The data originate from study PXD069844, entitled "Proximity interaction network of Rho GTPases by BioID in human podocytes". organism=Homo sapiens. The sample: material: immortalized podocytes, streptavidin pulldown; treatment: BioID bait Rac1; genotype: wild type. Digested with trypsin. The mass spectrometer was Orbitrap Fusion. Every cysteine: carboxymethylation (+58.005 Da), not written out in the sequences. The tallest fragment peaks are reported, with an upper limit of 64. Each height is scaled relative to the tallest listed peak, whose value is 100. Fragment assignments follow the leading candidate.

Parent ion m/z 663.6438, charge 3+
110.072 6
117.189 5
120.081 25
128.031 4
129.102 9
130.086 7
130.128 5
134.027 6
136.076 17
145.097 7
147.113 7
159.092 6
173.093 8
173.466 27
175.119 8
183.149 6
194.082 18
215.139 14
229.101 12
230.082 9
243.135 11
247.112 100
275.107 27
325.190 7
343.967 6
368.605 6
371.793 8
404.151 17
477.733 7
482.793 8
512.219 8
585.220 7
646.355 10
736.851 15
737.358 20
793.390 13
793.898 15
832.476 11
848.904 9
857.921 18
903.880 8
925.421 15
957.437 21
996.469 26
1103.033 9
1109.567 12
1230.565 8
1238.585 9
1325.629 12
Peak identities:
147.113  y1 +K
925.421  y7
996.469  y8 +A
1238.585  y10 +EL
1325.629  y11 +S
736.851  y12++ +F
793.390  y13++ +L
857.921  y14++ +E
275.107  b2 +CL
404.151  b3 +E
129.102  y1-H2O
130.086  y1-NH3
848.904  y14-H2O++
134.027  a1
247.112  a2
215.139  internal LE-CO
243.135  internal LE
120.081  imm. F
136.076  imm. Y
737.358  y12++ M+1
793.898  y13++ M+1
Best hit: CLELFSELAEDKENYK
Match confidence: 99%
Mods: only the fixed ones
Chemical formula: C87H133N19O32S
Species: Homo sapiens
Observed mass: 1987.910 Da
Residues whose order the peaks leave open: C1-L2, E7-L8, E10-Y15